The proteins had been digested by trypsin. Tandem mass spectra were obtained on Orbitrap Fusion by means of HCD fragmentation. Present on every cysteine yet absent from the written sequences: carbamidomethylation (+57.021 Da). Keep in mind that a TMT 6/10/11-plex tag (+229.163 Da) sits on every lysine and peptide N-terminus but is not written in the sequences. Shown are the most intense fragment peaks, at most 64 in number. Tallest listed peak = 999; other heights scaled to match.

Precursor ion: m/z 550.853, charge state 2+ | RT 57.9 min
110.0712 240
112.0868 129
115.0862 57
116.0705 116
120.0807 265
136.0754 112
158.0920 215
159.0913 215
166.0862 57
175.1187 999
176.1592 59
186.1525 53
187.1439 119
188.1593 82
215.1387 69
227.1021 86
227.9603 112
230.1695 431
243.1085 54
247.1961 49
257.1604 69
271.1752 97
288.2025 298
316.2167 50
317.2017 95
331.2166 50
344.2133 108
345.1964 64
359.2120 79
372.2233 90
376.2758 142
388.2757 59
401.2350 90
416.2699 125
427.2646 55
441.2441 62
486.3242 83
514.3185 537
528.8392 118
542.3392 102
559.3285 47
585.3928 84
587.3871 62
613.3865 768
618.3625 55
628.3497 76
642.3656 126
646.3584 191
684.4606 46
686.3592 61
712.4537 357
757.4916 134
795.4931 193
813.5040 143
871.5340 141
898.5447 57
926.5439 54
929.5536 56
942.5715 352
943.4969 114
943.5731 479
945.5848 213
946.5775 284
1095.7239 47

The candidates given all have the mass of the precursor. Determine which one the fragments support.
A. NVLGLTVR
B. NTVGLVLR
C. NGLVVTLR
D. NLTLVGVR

Answer: C, NGLVVTLR.

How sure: 99%
Fragment ions:
175.1187 y1
613.3865 b4
514.3185 b3
230.1695 tag ion
712.4537 b5
288.2025 y2
158.0920 y1-NH3
795.4931 b6-H2O
813.5040 b6
757.4916 y7
112.0868 imm. R-NH3
187.1439 internal TL-CO
344.2133 b1
542.3392 p-NH3^2
271.1752 y2-NH3
372.2233 y3-NH3
401.2350 b2
585.3928 a4
486.3242 a3
215.1387 internal TL
587.3871 y5
316.2167 a1
684.4606 a5